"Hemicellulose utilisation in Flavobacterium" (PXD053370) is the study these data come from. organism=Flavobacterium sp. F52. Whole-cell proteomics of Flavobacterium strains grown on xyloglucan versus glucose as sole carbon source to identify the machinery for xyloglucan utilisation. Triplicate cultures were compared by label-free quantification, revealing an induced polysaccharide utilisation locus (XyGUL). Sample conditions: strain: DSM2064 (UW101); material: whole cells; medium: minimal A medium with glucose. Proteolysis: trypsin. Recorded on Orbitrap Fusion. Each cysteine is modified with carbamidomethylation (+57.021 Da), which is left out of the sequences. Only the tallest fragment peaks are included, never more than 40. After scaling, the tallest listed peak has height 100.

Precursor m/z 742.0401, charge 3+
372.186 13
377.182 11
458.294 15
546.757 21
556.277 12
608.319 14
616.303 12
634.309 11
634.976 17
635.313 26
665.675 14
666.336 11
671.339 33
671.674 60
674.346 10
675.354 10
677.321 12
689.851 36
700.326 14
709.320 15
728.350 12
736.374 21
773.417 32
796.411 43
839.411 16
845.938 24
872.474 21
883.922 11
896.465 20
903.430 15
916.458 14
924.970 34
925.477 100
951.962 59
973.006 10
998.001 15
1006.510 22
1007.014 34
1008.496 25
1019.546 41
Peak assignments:
y6 674.346
y7 773.417
y8 872.474
y9 1019.546
b7 675.354
prec-NH3^3+ 736.374
Best hit: NAFVGSVSSNEIFVVENNVAK (90%)
Modified residues: none
Calculated mass: 2223.1172 Da
Error: -8.4 ppm
Backbone bonds with an ion: 5 of 20
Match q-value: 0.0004
Stretches of unproven order: N1-V7, S8-I12, E16-K21